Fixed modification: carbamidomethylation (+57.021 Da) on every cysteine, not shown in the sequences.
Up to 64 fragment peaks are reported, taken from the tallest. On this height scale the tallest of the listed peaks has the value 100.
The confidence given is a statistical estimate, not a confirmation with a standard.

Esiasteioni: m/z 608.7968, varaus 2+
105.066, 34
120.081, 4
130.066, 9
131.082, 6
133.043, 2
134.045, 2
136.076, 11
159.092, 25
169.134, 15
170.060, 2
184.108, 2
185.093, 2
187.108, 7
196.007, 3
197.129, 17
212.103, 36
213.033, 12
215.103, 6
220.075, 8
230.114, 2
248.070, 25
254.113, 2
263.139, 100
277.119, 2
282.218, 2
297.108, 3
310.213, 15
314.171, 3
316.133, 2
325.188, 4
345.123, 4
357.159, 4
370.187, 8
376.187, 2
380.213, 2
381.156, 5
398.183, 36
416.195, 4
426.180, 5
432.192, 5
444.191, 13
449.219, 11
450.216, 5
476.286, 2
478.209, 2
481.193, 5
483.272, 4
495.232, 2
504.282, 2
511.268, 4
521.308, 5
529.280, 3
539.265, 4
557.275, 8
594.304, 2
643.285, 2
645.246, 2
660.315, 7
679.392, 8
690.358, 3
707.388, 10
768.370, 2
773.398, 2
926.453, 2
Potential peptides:
1. SCPVLPNWPF | firm, 99%
Modifications: only the fixed ones | Elemental formula: C58H81N13O14S | Intensity explained: 56% | Bond coverage: 6 of 9 | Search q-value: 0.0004 | Observed mass: 1215.579 Da | Specificity: one end was not made by the enzyme
Ions assigned:
m/z 120.081: Imm-F
m/z 133.043: Imm-C(cam)
m/z 159.092: Imm-W
m/z 220.075: a2
m/z 248.070: b2
m/z 263.139: y2
m/z 310.213: int(PVL)
m/z 325.188: int(LPN)
m/z 345.123: b3
m/z 357.159: int(CPV)
m/z 398.183: int(PNW)
m/z 416.195: a4
m/z 426.180: b4-H2O
m/z 444.191: b4
m/z 449.219: y3
m/z 495.232: int(PNWP)
m/z 511.268: int(LPNW)
m/z 521.308: int(PVLPN)
m/z 529.280: a5
m/z 539.265: b5-H2O
m/z 557.275: b5
m/z 643.285: y5-NH3
m/z 660.315: y5
m/z 707.388: int(PVLPNW)
m/z 768.370: b7
m/z 773.398: y6

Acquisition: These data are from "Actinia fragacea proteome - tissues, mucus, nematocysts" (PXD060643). Organism: Actinia fragacea. Recorded for this sample: extract: SDT buffer protein extract, trypsin digest. Digestion: trypsin. Fragmentation by HCD; spectra measured on Q Exactive HF.